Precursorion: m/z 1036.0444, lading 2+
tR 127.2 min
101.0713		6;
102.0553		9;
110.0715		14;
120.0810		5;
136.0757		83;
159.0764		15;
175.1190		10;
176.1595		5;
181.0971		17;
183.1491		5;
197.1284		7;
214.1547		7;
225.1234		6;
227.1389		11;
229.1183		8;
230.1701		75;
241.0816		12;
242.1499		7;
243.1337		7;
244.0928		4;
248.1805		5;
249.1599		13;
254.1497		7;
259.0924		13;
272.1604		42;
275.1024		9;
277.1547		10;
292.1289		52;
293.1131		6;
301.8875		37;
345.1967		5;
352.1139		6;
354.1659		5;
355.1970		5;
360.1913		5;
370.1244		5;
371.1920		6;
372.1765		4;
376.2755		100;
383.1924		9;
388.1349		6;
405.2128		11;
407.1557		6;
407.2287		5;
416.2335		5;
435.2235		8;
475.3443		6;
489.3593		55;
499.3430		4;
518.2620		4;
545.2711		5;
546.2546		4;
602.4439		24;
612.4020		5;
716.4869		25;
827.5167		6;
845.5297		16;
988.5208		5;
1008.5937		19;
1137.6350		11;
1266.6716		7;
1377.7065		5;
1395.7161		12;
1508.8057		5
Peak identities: 376.28 -> y1 +K[TMT6plex], 489.36 -> y2 +L, 602.44 -> y3 +L, 716.49 -> y4 +N, 845.53 -> y5 +E, 1008.59 -> y6 +Y, 1137.64 -> y7 +E, 1266.67 -> y8 +E, 1395.72 -> y9 +E, 1508.81 -> y10 +L, 159.08 -> b2 +SA, 272.16 -> b3 +I, 435.22 -> b4 +Y, 827.52 -> y5-H2O, 1377.71 -> y9-H2O, 254.15 -> b3-H2O, 545.27 -> b5-H2O, 546.25 -> b5-NH3, 407.23 -> a4, 214.15 -> int QL-CO, 225.12 -> int LE-H2O, 241.08 -> int EE-H2O, 242.15 -> int QL, 243.13 -> int LE, 244.09 -> int EN, 249.16 -> int IY-CO, 259.09 -> int EE, 275.10 -> int EY-H2O, 277.15 -> int IY, 292.13 -> int YQ, 293.11 -> int EY, 354.17 -> int LEE-H2O, 370.12 -> int EEE-H2O, 371.19 -> int QLE, 372.18 -> int LEE, 388.13 -> int EEE, 405.21 -> int IYQ, 407.16 -> int YEN, 101.07 -> imm Q, 102.06 -> imm E, 136.08 -> imm Y, 230.17 -> intact tag
Likeliest peptide: SAIYQLEEEYENLLK[TMT6plex]
Estimated probability: 99%
Modifications: a TMT 6/10/11-plex tag on K15; Molecular formula: C91[13C]4H148N19[15N]O31; Intensity explained: 80%; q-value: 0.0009; Protein match: Desmoplakin (Dsp, E9Q557); Stretches of unproven order: S1-A2

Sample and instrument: Material from Mus musculus was analysed. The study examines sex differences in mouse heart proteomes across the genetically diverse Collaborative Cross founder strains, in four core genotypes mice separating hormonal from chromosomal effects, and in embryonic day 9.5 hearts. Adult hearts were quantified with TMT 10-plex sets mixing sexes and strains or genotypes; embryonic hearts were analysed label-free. The sample: material: heart; mixed conditions: sexes and strains or genotypes in one TMT set; fraction: 3. The proteins underwent trypsin digestion. Acquired on Q Exactive HF with HCD.